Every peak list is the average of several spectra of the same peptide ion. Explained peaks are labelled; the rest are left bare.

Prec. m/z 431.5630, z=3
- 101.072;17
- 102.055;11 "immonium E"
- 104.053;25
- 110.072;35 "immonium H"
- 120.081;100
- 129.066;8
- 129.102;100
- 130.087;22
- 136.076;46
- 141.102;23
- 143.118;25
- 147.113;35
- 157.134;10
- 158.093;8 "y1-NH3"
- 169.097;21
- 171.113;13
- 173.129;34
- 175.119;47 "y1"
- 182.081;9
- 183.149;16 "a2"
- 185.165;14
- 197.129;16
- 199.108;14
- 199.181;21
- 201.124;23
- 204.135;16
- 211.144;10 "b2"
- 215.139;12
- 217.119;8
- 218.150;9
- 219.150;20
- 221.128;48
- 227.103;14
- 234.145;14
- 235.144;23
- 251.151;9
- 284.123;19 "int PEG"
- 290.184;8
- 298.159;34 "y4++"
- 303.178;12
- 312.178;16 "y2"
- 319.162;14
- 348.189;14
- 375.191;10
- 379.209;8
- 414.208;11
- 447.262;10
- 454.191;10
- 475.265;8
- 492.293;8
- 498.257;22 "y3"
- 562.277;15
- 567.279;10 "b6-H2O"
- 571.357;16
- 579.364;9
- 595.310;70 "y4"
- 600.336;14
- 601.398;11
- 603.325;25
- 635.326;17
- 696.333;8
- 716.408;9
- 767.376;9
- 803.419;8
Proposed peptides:
1) LPEGSTLPWHR, 0.99
Elemental formula: C59H89N17O16
Bonds covered: 5 of 10
From protein: DNA base-flipping protein (atl, P0AFP2)
Order taken from the database: L1-P2, E3-L7

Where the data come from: Organism: Escherichia coli. The fragmentation method was HCD.